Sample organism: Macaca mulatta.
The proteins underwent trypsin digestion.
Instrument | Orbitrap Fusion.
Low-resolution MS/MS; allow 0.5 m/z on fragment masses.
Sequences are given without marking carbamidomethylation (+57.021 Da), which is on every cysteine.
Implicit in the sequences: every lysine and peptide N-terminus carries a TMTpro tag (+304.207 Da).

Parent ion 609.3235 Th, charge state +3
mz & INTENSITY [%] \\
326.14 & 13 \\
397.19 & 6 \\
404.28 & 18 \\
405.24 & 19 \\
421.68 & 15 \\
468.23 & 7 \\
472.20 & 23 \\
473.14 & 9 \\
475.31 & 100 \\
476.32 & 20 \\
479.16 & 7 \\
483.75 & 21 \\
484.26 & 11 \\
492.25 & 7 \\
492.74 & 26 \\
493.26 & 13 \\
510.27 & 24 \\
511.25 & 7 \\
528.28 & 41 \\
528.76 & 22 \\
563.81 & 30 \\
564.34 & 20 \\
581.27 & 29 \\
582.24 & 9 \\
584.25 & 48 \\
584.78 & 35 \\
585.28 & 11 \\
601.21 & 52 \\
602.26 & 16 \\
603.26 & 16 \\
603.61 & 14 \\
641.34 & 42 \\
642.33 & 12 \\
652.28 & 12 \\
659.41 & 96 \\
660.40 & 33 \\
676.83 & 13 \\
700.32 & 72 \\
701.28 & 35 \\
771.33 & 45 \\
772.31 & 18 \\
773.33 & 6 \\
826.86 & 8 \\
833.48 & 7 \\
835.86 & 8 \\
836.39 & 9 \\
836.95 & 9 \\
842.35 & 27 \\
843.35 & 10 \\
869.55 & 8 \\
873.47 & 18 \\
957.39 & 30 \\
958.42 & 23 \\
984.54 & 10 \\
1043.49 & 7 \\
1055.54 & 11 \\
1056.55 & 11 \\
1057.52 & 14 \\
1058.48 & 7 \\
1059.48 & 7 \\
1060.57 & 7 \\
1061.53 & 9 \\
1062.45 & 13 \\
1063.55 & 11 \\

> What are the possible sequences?
GIPSPLDAAVECHR (very strong, 99%)

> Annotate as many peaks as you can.
- b2, 475.31
- b4, 659.41
- y5, 700.32
- y4, 601.21
- y10++, 584.25
- y6, 771.33
- b4-H2O, 641.34
- b8++, 528.28
- y5 isotope, 701.28
- b4 isotope, 660.40
- b9++, 563.81
- y8, 957.39
- y7, 842.35
- b7++, 492.74
- y8 isotope, 958.42
- y3, 472.20
- b7-H2O++, 483.75
- b2 isotope, 476.32
- y6 isotope, 772.31
- precursor-H2O+++, 603.26
- y4 isotope, 602.26
- y7++, 421.68
- b4-H2O isotope, 642.33
- b8, 1055.54
- y7 isotope, 843.35
- b7, 984.54
- y3 isotope, 473.14
- b6, 869.55
- b13++, 826.86
- y8++, 479.16

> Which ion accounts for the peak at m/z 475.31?
The peak at m/z 475.31 is b2: the first 2 residues (GI), charge 1+.

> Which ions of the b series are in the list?
b2, b4, b6, b7, b8, b9 and b13.